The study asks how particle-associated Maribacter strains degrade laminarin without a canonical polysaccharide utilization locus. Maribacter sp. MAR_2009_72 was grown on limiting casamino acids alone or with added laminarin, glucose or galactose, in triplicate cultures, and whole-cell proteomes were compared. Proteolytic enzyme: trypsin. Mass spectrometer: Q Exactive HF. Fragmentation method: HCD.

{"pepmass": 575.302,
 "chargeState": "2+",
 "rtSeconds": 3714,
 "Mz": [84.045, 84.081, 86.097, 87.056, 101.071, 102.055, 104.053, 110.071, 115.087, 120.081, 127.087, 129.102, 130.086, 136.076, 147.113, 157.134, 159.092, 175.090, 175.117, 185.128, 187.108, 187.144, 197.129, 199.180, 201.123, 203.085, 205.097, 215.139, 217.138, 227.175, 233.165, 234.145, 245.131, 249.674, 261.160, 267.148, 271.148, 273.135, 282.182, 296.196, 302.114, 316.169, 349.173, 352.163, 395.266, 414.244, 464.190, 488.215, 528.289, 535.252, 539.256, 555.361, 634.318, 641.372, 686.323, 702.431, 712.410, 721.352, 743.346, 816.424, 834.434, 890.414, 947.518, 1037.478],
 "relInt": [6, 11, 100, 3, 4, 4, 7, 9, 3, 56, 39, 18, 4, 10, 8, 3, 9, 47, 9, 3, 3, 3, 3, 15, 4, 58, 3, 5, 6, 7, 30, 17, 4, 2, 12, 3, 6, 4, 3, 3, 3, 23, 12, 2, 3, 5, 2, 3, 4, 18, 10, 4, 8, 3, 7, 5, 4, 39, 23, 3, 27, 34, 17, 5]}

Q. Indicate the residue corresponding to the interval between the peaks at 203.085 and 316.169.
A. gap=113.084; residue=leucine or isoleucine (L/I); residue mass=113.084

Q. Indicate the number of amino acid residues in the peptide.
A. 10 residues long.

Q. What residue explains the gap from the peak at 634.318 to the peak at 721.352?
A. The residue mass of serine (S) is 87.032, which matches the gap of 87.034.

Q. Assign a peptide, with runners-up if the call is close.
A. AMLLSVWDSK (near certain, 99%)

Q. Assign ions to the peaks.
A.
y1+: 147.113
y2+: 234.145
y3+: 349.173
y4+: 535.252
y5+: 634.318
y6+: 721.352
y7+: 834.434
y8+: 947.518
b2+: 203.085
b3+: 316.169
y1-H2O+: 129.102
y1-NH3+: 130.086
y7-H2O+: 816.424
a2+: 175.090
internal SV: 187.108
internal LL-CO: 199.180
internal LS: 201.123
internal ML-CO: 217.138
internal LL: 227.175
internal ML: 245.131
internal WD: 302.114
internal SVWD: 488.215
imm(K-NH3): 84.081
imm(L/I): 86.097
imm(M): 104.053
imm(W): 159.092
Probable second peptide in the scan: NWYFVQTAAINPAAR [z=3] - y4+ 414.244, b3+ 464.190, y5+ 528.289, y6+ 641.372, y7+ 712.410